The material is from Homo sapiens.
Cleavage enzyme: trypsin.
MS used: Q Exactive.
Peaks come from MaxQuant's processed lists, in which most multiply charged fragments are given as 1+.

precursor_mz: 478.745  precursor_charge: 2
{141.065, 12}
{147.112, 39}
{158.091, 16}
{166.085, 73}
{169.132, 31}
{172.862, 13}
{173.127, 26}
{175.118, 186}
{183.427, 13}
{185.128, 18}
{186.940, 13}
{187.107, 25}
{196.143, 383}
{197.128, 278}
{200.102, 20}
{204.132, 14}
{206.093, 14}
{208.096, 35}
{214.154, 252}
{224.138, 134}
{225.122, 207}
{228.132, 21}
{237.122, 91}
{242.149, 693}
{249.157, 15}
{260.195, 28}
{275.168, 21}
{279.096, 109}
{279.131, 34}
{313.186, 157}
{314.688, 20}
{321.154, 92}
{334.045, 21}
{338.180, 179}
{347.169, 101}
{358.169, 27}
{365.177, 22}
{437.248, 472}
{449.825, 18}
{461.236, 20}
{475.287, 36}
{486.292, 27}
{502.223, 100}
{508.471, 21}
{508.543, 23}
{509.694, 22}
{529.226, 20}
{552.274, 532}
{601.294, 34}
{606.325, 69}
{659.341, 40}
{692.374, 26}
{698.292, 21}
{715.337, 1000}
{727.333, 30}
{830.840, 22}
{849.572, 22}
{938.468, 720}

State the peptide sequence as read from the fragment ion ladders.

The precursor's neutral mass is 955.475 Da, given m/z 478.745 and charge 2+.

y series (read from the C-terminus; start 19.018, water plus a proton):
y1 175.118: +156.100 = R
y2 338.180: +163.062 = Y
y3 437.248: +99.068 = V
y4 552.274: +115.026 = D
y5 715.337: +163.063 = Y
Subtracting the last y ion from MH+: 241.15 = tentatively L/I + Q, order unknown

So far the sequence reads [gap 241.15]YDVYR, with masses in place of the unread parts.

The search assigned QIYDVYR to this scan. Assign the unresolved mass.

QI accounts for the 241.15 gap (calc. 241.143).
The peptide's calculated mass is 955.476 Da.

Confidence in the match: 99%
Peaks accounted for: [(158.09, "y_1-NH3"), (175.12, "y_1"), (214.15, "a_2"), (224.14, "b_2-H2O"), (225.12, "b_2-NH3"), (242.15, "b_2"), (279.10, "internal-YD"), (321.15, "y_2-NH3"), (338.18, "y_2"), (358.17, "y_5++"), (437.25, "y_3"), (502.22, "b_4-H2O"), (552.27, "y_4"), (601.29, "b_5-H2O"), (715.34, "y_5")]